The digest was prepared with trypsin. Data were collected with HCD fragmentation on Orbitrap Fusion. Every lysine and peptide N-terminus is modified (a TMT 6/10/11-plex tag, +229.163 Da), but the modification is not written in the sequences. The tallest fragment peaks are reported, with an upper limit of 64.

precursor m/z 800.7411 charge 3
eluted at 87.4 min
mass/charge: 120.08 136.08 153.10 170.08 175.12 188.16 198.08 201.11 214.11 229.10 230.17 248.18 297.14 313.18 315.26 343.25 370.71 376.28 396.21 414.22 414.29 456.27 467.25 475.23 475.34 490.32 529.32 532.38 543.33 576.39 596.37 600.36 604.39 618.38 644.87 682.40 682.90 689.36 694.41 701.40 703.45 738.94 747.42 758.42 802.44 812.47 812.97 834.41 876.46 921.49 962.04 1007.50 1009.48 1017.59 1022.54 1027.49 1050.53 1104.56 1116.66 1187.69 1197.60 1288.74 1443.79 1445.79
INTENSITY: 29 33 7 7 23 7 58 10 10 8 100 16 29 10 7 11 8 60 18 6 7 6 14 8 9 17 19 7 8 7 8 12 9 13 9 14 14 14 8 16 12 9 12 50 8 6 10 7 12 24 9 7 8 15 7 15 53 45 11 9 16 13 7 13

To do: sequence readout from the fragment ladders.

From precursor m/z 800.7411 and charge 3+, the neutral mass comes to 2399.201 Da.

y series | from C-terminus | start H2O + H+ (19.018):
y1 376.28: +357.26 = K(+229.16)
y2 490.32: +114.04 = N
y3 618.38: +128.06 = Q
y4 747.42: +129.04 = E
y5 876.46: +129.04 = E
y6 1007.50: +131.04 = M
y7 1104.56: +97.06 = P
Mass difference, last y ion to MH+: 1295.65 = a stretch that the mass alone does not identify

b ladder, starting at 1.007 for a proton, read from the N-terminus:
b1 343.25: +342.24 = L/I with the terminal +229.16
b2 414.29: +71.04 = A
b3 529.32: +115.03 = D
b4 600.36: +71.04 = A
b5 701.40: +101.04 = T
b6 758.42: +57.02 = G
b7 921.49: +163.07 = Y
b8 1050.53: +129.04 = E
b9 1197.60: +147.07 = F

From b 1197.60, y 1104.56 and the neutral mass: 99.06 = V

The matching peptide is IADATGYEFVPMEEQNK; 2399.208 Da is its calculated mass. Caveat: nothing in these steps tells L from I.

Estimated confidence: 0.99
Peak assignments: {"120.08": "imm. F", "136.08": "imm. Y", "201.11": "internal PM-CO", "229.10": "internal PM", "230.17": "whole tag", "315.26": "a1", "343.25": "b1", "376.28": "y1", "414.29": "b2", "490.32": "y2", "529.32": "b3", "600.36": "b4", "618.38": "y3", "701.40": "b5", "747.42": "y4", "758.42": "b6", "876.46": "y5", "921.49": "b7", "1007.50": "y6", "1022.54": "a8", "1050.53": "b8", "1104.56": "y7", "1197.60": "b9"}